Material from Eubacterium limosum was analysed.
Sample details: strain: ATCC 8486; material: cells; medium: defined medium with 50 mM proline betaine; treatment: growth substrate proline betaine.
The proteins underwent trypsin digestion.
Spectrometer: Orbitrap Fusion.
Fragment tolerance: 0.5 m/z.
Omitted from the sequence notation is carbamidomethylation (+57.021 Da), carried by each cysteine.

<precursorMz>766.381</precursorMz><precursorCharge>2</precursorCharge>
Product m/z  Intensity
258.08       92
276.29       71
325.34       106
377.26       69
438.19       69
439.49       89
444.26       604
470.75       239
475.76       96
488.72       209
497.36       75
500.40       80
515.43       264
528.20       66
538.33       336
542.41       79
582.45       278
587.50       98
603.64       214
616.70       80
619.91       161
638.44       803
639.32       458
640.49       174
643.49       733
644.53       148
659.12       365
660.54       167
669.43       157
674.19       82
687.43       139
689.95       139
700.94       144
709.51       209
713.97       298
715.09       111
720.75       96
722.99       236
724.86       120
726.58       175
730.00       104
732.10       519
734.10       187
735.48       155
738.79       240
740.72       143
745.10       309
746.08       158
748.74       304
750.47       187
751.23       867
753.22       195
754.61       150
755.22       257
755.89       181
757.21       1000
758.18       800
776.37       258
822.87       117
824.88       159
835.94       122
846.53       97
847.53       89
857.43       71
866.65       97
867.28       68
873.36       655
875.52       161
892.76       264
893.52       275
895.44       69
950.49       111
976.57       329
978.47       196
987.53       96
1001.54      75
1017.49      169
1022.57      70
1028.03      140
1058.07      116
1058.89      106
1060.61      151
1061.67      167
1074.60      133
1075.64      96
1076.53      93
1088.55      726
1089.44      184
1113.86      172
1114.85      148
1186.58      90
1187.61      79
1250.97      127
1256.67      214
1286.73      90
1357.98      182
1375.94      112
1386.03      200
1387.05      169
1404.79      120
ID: RYYVYQGSAPAEK 99%
Modified residues: none
Calculated monoisotopic mass: 1530.7467 Da
Cleavages seen: 6 of 12
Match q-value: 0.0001
Taxon: Eubacterium limosum
Observed mass: 1530.747 Da
Residues the ladder does not order: R1-V4, G7-S8, P10-A11, E12-K13
Peak identities:
757.21,precursor-18^2
1088.55,b9
873.36,b6
444.26,y4
659.12,y7
745.10,b5
582.45,b4
515.43,y5
1256.67,b11
1089.44,b9 iso1
1017.49,b8
746.08,b5 iso1
950.49,y9
475.76,y9^2
497.36,y5-18
276.29,y2